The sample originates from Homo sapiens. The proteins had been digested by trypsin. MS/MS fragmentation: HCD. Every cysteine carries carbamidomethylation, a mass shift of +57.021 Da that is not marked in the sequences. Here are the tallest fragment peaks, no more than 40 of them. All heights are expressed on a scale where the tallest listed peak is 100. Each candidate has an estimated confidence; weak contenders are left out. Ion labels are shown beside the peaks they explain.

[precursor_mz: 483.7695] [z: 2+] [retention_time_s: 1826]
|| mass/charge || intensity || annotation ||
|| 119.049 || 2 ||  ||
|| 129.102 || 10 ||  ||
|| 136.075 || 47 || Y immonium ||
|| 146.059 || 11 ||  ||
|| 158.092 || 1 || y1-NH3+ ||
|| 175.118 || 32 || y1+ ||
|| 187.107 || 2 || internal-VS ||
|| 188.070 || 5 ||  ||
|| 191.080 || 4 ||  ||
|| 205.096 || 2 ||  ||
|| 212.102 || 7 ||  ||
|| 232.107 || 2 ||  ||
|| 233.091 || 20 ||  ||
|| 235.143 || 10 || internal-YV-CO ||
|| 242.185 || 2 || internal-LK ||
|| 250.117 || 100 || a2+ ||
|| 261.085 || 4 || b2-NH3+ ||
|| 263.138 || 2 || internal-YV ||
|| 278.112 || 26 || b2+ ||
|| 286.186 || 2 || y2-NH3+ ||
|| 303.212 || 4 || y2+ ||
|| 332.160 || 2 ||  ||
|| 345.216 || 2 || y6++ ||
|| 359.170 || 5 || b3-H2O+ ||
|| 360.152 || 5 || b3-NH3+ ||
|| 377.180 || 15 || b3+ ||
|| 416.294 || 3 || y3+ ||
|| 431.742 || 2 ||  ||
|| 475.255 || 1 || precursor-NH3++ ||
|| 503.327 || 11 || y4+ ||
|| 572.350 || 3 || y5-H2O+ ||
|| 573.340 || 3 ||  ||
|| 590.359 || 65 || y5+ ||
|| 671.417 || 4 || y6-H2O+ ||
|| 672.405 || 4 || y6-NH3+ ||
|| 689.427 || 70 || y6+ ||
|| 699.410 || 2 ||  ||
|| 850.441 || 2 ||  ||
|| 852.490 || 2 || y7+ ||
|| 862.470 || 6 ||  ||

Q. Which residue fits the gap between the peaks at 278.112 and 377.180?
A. The gap amounts to 99.068; the matching residue is valine (V) at residue mass 99.068.

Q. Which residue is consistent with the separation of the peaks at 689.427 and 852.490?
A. The spacing comes out at 163.063. That corresponds to tyrosine (Y), residue mass 163.063.

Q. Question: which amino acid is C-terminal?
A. Arginine, symbol R.

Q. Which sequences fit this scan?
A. NYVSSLKR (99%)